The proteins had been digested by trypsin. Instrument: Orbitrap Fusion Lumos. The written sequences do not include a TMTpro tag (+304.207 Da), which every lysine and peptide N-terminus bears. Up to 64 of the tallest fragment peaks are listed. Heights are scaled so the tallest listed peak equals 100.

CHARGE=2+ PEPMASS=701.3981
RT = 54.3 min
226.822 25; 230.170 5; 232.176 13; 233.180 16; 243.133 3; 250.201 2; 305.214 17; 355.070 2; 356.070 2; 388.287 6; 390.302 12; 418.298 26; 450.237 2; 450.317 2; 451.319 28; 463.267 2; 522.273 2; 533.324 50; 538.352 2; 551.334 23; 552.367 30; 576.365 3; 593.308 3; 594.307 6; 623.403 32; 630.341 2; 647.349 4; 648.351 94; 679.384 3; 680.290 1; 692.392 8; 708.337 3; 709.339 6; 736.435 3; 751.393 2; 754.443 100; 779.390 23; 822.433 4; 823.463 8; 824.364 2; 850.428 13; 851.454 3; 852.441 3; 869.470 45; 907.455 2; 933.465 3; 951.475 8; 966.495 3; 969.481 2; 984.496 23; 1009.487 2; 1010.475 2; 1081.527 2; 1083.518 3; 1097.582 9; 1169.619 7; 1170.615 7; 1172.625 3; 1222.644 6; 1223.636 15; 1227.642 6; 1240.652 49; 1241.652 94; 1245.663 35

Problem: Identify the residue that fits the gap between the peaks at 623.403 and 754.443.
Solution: The gap comes to 131.040. The residue that fits is methionine (M), residue mass 131.040.

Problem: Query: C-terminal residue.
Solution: Lysine, K.

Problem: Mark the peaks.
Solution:
m/z 451.32: y1
m/z 552.37: y2
m/z 623.40: y3
m/z 754.44: y4
m/z 869.47: y5
m/z 984.50: y6
m/z 418.30: b1
m/z 533.32: b2
m/z 648.35: b3
m/z 779.39: b4
m/z 850.43: b5
m/z 951.48: b6
m/z 736.44: y4-H2O
m/z 851.45: y5-H2O
m/z 852.44: y5-NH3
m/z 966.50: y6-H2O
m/z 630.34: b3-H2O
m/z 933.47: b6-H2O
m/z 390.30: a1
m/z 751.39: a4
m/z 822.43: a5
m/z 692.39: precursor-H2O²⁺
m/z 305.21: cleaved tag

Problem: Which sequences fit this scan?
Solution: LDN(+0.98)MATK
Match confidence: firm
Other contenders: n/a

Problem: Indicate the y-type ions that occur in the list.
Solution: y1, y2, y3, y4, y5 and y6.

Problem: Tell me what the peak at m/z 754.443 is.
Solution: The peak at m/z 754.443 belongs to y4, i.e. the last 4 residues (MATK), charge 1+.

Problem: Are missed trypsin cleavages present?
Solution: There are none.

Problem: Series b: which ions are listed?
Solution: b1, b2, b3, b4, b5 and b6.